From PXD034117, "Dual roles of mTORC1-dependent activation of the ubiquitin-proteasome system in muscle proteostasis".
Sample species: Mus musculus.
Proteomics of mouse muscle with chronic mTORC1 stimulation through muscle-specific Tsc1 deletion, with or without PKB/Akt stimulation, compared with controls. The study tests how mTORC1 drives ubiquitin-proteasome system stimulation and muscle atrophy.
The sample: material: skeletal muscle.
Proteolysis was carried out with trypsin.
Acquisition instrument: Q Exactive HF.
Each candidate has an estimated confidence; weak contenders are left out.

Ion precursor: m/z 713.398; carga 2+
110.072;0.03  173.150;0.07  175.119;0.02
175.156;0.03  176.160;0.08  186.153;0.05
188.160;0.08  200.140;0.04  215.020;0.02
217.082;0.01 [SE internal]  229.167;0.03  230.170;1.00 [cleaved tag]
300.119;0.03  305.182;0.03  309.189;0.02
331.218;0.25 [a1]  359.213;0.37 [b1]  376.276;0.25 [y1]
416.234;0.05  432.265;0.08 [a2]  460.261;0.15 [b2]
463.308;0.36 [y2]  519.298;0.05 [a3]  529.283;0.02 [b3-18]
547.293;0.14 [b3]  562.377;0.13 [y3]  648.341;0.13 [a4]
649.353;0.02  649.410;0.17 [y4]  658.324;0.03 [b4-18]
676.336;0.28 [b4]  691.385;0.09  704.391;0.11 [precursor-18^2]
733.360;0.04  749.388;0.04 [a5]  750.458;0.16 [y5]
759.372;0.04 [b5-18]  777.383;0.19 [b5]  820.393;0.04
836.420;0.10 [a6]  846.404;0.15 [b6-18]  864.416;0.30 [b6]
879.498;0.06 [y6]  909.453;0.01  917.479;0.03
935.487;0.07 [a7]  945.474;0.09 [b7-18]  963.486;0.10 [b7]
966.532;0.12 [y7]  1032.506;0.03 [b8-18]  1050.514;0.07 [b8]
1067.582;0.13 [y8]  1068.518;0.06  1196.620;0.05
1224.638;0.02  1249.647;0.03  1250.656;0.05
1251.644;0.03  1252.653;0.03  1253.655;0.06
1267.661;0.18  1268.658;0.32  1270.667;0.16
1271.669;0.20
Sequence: (+229.16)-ETSETSVSK(+229.16)
Probability correct: 99%
Chemical formula: C54[13C]8H106N12[15N]2O23
Explained intensity: 72%
Bonds covered: 8 of 8
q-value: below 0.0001
Protein: Nascent polypeptide-associated complex subunit alpha, muscle-specific form (Naca, P70670)
Protein's organism: Mus musculus
Residues the ladder does not order: none